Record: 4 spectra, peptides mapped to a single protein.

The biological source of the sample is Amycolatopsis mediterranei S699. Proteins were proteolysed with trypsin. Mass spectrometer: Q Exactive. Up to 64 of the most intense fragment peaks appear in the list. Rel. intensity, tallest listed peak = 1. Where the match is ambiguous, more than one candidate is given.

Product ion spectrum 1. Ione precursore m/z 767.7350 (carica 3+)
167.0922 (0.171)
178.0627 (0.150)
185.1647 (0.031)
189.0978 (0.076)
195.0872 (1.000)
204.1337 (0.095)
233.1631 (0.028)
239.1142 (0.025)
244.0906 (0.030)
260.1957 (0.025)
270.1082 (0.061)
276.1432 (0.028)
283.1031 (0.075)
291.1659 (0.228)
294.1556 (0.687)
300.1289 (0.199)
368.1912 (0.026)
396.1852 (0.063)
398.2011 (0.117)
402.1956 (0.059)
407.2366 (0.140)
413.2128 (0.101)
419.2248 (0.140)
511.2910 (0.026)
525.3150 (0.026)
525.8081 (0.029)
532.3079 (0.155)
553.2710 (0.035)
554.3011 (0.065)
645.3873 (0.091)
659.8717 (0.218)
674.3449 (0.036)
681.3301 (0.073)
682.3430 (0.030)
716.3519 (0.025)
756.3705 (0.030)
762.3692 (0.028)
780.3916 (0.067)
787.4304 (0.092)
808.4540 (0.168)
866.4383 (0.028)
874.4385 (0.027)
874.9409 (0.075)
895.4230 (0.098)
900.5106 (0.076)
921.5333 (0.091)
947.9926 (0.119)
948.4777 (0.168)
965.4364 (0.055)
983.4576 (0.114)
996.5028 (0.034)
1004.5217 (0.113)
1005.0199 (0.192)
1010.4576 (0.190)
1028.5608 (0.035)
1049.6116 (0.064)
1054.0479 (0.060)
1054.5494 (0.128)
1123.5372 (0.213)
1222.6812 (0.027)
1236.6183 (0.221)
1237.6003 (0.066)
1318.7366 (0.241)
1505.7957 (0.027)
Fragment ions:
a2 167.0922
b2 195.0872
y2 204.1337
internal-NE 244.0906
internal-PGD 270.1082
b3-H2O 276.1432
y3 291.1659
b3 294.1556
internal-PGDK 398.2011
y4-NH3 402.1956
b4 407.2366
y4 419.2248
y9^2 525.3150
y5 532.3079
b5 554.3011
y6 645.3873
y12^2 659.8717
internal-PGDKLY 674.3449
y7 808.4540
y16^2 874.4385
y8 921.5333
b9-H2O 965.4364
b9 983.4576
y18^2 1004.5217
y18^2 13C 1005.0199
y19^2 1054.0479
y19^2 13C 1054.5494
y12 1318.7366
Assignment: GHVIFNEGEPGDKLYIIQSGK (99%)

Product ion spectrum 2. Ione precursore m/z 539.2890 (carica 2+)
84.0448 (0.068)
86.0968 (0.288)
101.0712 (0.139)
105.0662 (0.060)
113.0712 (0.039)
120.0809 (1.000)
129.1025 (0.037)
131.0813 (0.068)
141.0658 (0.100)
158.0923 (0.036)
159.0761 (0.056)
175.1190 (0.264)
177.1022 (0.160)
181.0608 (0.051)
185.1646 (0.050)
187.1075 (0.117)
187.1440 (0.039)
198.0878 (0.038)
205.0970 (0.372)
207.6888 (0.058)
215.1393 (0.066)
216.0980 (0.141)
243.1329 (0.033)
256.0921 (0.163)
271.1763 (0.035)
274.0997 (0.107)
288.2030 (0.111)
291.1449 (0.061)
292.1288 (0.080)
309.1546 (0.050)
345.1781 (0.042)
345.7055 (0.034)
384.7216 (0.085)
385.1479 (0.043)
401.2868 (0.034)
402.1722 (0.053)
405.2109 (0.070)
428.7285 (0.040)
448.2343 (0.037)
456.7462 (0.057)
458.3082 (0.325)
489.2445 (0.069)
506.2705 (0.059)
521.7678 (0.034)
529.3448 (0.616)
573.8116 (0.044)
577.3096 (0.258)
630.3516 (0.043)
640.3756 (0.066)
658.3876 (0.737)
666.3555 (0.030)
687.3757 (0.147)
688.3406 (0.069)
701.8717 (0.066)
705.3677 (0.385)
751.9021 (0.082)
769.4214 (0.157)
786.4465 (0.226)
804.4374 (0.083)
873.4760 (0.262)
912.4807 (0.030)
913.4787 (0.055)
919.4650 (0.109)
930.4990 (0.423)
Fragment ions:
immonium E-H2O 84.0448
immonium L/I 86.0968
immonium Q 101.0712
immonium F 120.0809
y1-NH3 158.0923
y1 175.1190
a2 177.1022
internal-SQ-H2O 198.0878
b2 205.0970
internal-SQ 216.0980
y2-NH3 271.1763
y2 288.2030
b3 292.1288
y7-H2O^2 384.7216
y3 401.2868
b4-H2O 402.1722
y8-NH3^2 428.7285
y9-H2O^2 456.7462
y4 458.3082
y5 529.3448
y6-H2O 640.3756
y6 658.3876
y7-NH3 769.4214
y7 786.4465
y8 873.4760
y9-H2O 912.4807
y9-NH3 913.4787
y9 930.4990
Assignment: FGSQEAGLLR (99%)

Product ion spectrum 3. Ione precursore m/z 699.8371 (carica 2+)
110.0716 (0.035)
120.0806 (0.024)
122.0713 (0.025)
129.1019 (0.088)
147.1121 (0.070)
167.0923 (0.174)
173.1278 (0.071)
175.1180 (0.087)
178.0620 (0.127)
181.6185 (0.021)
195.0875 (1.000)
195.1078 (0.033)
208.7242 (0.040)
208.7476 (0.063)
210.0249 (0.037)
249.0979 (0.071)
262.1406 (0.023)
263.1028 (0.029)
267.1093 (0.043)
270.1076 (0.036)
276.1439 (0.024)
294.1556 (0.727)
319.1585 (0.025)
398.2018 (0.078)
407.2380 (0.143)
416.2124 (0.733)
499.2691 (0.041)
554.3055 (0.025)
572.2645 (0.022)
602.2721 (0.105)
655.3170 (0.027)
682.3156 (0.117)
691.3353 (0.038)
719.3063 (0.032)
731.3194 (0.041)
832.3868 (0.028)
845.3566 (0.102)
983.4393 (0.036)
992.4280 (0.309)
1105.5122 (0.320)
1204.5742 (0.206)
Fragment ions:
immonium H 110.0716
immonium F 120.0806
y1-H2O 129.1019
y1 147.1121
a2 167.0923
b2 195.0875
y2 262.1406
internal-PGD 270.1076
b3-H2O 276.1439
b3 294.1556
y3 319.1585
y4-H2O 398.2018
b4 407.2380
y4 416.2124
b5 554.3055
y6 602.2721
y7 731.3194
y8 845.3566
b9 983.4393
y9 992.4280
y10 1105.5122
y11 1204.5742
Assignment: GHVIFNEGEPGDK (99%)

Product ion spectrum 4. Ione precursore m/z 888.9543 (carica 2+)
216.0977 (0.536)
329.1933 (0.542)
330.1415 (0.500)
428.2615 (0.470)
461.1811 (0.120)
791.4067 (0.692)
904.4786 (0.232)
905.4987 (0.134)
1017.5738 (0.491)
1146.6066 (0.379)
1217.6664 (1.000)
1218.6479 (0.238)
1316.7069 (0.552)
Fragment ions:
b2 216.0977
y3 329.1933
b3 330.1415
y4 428.2615
b4 461.1811
y7 791.4067
y8 904.4786
y9 1017.5738
y10 1146.6066
y11 1217.6664
y12 1316.7069
Assignment: TNNMVAELIFTDVPGR (99%)

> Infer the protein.
CRP-like cAMP-activated global transcriptional regulator (RAM_45315, A0A9R0P7B9).

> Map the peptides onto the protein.
GHVIFNEGEPGDK (34-46), GHVIFNEGEPGDKLYIIQSGK (34-54), TNNMVAELIFTDVPGR (134-149), FGSQEAGLLR (161-170).

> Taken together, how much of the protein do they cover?
Residues covered: 47; residues in the protein: 224; coverage: 21%.